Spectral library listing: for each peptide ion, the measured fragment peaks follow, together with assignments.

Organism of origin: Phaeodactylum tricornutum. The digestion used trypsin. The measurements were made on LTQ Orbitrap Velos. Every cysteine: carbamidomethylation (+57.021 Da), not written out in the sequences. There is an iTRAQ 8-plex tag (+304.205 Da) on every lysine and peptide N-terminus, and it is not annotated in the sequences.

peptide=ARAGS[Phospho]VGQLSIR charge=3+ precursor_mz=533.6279
110.071 / 0.06
141.102 / 0.02
143.109 / 0.01
145.108 / 0.02
153.109 / 0.03
156.076 / 0.03
159.105 / 0.01
163.110 / 0.02
175.118 / 0.14 "y(1)"
201.184 / 0.03
219.192 / 0.02
221.190 / 0.02
229.156 / 0.03
266.677 / 0.02 "b(2)++"
302.195 / 0.02 "b(3)++"
305.209 / 0.03 "tag ion"
330.708 / 0.03 "b(4)++"
338.208 / 0.02
365.217 / 0.12 "b(5)-H3PO4++"
366.125 / 0.02
369.255 / 0.07
370.274 / 0.01
375.236 / 0.03 "y(3)"
376.246 / 0.03 "b(1)"
392.240 / 0.03
400.755 / 0.04
404.795 / 0.02
414.752 / 0.04 "b(6)-H3PO4++"
418.788 / 0.11
476.324 / 0.02
481.611 / 0.02
488.322 / 0.03 "y(4)"
493.297 / 0.03
494.964 / 0.09
495.290 / 0.06
500.638 / 0.04
500.966 / 1.00 "precursor-H3PO4+++"
506.970 / 0.30
507.791 / 0.02
511.607 / 0.02
515.321 / 0.02 "b(2)-NH3"
516.298 / 0.02
556.276 / 0.02 "b(8)++"
563.837 / 0.02 "b(9)-H3PO4++"
598.343 / 0.04
598.840 / 0.05
607.346 / 0.04 "b(10)-H3PO4++"
607.858 / 0.03
616.369 / 0.02 "y(5)"
670.369 / 0.02
670.889 / 0.02
671.398 / 0.02
673.397 / 0.09 "y(6)"
674.410 / 0.03
677.895 / 0.04
678.897 / 0.05
679.896 / 0.06
687.889 / 0.02
688.394 / 0.02
760.511 / 0.03
772.471 / 0.04 "y(7)"
969.546 / 0.03 "y(10)-H3PO4"
1013.572 / 0.02 "b(8)-H3PO4"
1255.575 / 0.02
Confidence: almost certain, 99%

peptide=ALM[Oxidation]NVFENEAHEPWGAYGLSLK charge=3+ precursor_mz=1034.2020
110.071 / 0.58 "immonium H"
136.076 / 0.07 "immonium Y"
139.087 / 0.07
145.109 / 0.14
147.109 / 0.09
175.119 / 0.11
201.184 / 0.21
203.183 / 0.10
219.194 / 0.24
221.193 / 0.12
223.201 / 0.08
267.110 / 0.13 "int(HE)"
305.210 / 0.17 "tag ion"
338.147 / 0.07 "int(EAH)"
376.246 / 0.37 "b(1)"
412.182 / 0.12
418.293 / 0.10
451.315 / 0.37 "y(1)"
489.329 / 0.16 "b(2)"
564.402 / 0.08 "y(2)"
636.365 / 0.08 "b(3)"
651.431 / 0.25 "y(3)"
684.843 / 0.14
698.395 / 0.17 "y(10)++"
750.410 / 0.07 "b(4)"
756.888 / 0.20
757.400 / 0.10
774.884 / 0.08
785.477 / 0.08 "b(5)-CH4SO"
788.887 / 0.35 "b(11)++"
821.422 / 0.36
821.912 / 0.19
822.525 / 0.07
831.444 / 0.09 "y(12)++"
839.405 / 0.09
849.476 / 0.19 "b(5)"
853.410 / 0.45 "b(12)++"
866.961 / 0.07 "y(13)++"
980.550 / 0.76
984.601 / 0.22 "y(6)"
996.550 / 0.10 "b(6)"
1005.026 / 0.09
1007.201 / 0.08
1012.867 / 0.13 "precursor-CH4SO+++"
1018.249 / 0.07
1032.519 / 0.11
1055.627 / 0.07 "y(7)"
1112.659 / 0.21 "y(8)"
1117.613 / 0.19
1125.589 / 0.10 "b(7)"
1298.727 / 0.09 "y(9)"
1304.657 / 0.08
1366.690 / 0.09
1368.676 / 0.17 "b(9)"
1375.718 / 0.15 "b(10)-CH4SO"
1394.790 / 0.08
1395.789 / 1.00 "y(10)"
1398.709 / 0.07
1439.709 / 0.32 "b(10)"
1441.701 / 0.08
1524.833 / 0.14 "y(11)"
1525.858 / 0.08
1705.795 / 0.09 "b(12)"
1706.758 / 0.07
Confidence: almost certain, 99%